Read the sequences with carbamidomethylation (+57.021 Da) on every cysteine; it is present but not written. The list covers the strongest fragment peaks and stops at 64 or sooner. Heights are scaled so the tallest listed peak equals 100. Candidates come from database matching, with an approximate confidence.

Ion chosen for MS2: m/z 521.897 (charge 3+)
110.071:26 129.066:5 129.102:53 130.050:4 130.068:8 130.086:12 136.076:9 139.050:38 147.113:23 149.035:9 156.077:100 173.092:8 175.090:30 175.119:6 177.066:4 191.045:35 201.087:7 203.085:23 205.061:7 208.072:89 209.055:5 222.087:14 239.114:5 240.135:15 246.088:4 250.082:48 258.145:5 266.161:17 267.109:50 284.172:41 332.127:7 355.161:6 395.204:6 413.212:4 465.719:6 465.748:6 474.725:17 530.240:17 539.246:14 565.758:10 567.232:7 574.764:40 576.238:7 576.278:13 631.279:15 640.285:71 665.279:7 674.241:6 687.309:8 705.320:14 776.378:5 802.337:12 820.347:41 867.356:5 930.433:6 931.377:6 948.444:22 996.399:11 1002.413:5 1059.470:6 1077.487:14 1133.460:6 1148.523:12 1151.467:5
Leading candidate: [Acetyl]-NQMAEKDEYEHK
Chance of being right: 0.99
Modifications: acetylation on the N-terminus | Intensity explained: 62% | Cleavages seen: 10 of 11 | Protein: Heat shock-related 70 kDa protein 2 (HSPA2, P54652) | Position in protein: 587-598 | Organism: Homo sapiens
Marked peaks:
110.071 26 imm H
129.066 5 a(1)+
129.102 53 y(1)-H2O+
130.050 4 ?
130.068 8 ?
130.086 12 y(1)-NH3+
136.076 9 imm Y
139.050 38 ?
147.113 23 y(1)+
149.035 9 ?
156.077 100 ?
173.092 8 int AE-CO
175.090 30 int MA-CO
175.119 6 ?
177.066 4 ?
191.045 35 ?
201.087 7 int AE
203.085 23 int MA
205.061 7 ?
208.072 89 ?
209.055 5 ?
222.087 14 ?
239.114 5 ?
240.135 15 int EK-H2O
246.088 4 ?
250.082 48 ?
258.145 5 int EK
266.161 17 y(2)-H2O+
267.109 50 b(2)-H2O+
284.172 41 y(2)+
332.127 7 int MAE
355.161 6 ?
395.204 6 y(3)-H2O+
413.212 4 y(3)+
465.719 6 y(7)-H2O++
465.748 6 ?
474.725 17 y(7)++
530.240 17 y(8)-H2O++
539.246 14 y(8)++
565.758 10 y(9)-H2O++
567.232 7 b(9)-H2O++
574.764 40 y(9)++
576.238 7 b(9)++
576.278 13 y(4)+
631.279 15 y(10)-H2O++
640.285 71 y(10)++
665.279 7 ?
674.241 6 ?
687.309 8 y(5)-H2O+
705.320 14 y(5)+
776.378 5 ?
802.337 12 y(6)-H2O+
820.347 41 y(6)+
867.356 5 ?
930.433 6 y(7)-H2O+
931.377 6 ?
948.444 22 y(7)+
996.399 11 ?
1002.413 5 ?
1059.470 6 y(8)-H2O+
1077.487 14 y(8)+
1133.460 6 b(9)-H2O+
1148.523 12 y(9)+
1151.467 5 b(9)+

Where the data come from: The analysed material came from Homo sapiens. Experimental condition: clinical group: histologically normal; time: adult; material: ovary; extract: SDS-PAGE gel protein fractionation; method: gel fractionation, LTQ Orbitrap Elite; fraction: 12. Peptides were produced with trypsin as the protease. Fragmented by HCD.